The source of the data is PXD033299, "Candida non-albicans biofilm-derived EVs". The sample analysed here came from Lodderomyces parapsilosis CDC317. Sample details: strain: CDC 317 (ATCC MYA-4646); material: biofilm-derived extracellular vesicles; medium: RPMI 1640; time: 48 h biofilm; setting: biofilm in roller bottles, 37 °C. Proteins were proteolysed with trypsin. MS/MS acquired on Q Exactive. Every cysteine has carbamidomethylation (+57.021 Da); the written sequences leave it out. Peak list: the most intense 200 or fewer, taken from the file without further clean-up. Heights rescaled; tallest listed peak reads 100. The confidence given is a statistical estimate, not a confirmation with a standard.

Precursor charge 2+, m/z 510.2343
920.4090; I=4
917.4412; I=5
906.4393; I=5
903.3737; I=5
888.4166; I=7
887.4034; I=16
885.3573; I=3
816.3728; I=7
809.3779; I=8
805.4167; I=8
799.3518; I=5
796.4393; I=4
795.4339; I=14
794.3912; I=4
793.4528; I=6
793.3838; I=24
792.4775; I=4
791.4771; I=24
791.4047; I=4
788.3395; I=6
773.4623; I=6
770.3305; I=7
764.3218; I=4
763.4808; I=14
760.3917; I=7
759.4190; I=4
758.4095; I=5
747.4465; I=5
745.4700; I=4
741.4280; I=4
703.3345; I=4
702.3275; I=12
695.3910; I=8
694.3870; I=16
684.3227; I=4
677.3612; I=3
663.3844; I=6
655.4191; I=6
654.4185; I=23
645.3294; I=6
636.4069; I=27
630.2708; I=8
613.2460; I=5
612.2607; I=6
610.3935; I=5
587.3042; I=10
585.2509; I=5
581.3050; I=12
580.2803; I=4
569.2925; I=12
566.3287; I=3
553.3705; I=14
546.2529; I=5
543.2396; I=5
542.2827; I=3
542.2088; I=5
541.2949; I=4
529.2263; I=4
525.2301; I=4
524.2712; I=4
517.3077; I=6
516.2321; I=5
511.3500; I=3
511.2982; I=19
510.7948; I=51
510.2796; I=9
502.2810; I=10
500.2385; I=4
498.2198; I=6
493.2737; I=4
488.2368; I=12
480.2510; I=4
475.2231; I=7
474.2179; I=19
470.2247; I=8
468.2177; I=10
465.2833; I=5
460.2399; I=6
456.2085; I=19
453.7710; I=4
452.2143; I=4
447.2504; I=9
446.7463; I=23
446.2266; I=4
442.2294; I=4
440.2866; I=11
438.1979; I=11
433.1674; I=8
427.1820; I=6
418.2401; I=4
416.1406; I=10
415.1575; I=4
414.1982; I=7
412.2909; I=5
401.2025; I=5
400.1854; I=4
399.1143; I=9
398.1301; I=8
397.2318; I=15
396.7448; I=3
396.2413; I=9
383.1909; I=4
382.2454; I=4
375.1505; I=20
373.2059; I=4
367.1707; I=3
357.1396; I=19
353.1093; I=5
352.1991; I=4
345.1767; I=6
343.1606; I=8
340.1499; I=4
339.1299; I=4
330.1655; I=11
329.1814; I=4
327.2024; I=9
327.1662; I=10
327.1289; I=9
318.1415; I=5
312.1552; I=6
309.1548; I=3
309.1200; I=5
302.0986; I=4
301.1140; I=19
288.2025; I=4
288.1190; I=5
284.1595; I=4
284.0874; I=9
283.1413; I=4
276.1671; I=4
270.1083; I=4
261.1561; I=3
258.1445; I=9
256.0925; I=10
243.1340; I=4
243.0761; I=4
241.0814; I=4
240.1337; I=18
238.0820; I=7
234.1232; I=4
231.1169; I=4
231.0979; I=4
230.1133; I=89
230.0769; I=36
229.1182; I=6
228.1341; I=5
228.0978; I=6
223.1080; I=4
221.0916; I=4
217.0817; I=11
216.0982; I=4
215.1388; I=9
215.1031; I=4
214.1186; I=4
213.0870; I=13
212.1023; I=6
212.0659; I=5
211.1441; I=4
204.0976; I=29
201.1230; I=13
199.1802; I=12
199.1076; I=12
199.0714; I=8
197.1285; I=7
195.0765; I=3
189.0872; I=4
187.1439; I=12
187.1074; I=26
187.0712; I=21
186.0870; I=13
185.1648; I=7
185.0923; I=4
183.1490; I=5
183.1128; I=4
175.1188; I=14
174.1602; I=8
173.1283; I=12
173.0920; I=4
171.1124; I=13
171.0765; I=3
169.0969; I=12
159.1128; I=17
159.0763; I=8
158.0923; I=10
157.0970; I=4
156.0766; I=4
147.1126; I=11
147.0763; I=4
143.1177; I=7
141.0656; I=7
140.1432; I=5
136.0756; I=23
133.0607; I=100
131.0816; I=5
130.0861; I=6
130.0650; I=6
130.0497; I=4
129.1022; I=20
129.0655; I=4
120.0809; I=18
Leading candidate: VSASEIDNAN
Chance of being right: 0.99
Calculated mass: 1018.4567 Da; Intensity explained: 28%; Backbone bonds with an ion: 8 of 9; From protein: Opaque-phase-specific protein OP4 (CPAR2_801850, G8BBX0); Residues: 295-304; Precursor neutral mass: 1018.454 Da
Fragment annotation: 133.0607 [y1]; 204.0976 [y2]; 318.1415 [y3]; 433.1674 [y4]; 546.2529 [y5]; 187.1074 [b2]; 258.1445 [b3]; 345.1767 [b4]; 474.2179 [b5]; 587.3042 [b6]; 702.3275 [b7]; 816.3728 [b8]; 887.4034 [b9]; 186.0870 [y2-H2O]; 187.0712 [y2-NH3]; 301.1140 [y3-NH3]; 415.1575 [y4-H2O]; 416.1406 [y4-NH3]; 529.2263 [y5-NH3]; 903.3737 [y9-NH3]; 169.0969 [b2-H2O]; 240.1337 [b3-H2O]; 327.1662 [b4-H2O]; 456.2085 [b5-H2O]; 569.2925 [b6-H2O]; 684.3227 [b7-H2O]; 799.3518 [b8-NH3]; 159.1128 [a2]; 446.2266 [a5]; 270.1083 [internal ASE-H2O]; 288.1190 [internal ASE]; 312.1552 [internal SEI-H2O]; 330.1655 [internal SEI]; 343.1606 [internal IDN]; 375.1505 [internal SASE]; 401.2025 [internal ASEI]; 414.1982 [internal IDNA]; 475.2231 [b5 isotope]; 703.3345 [b7 isotope]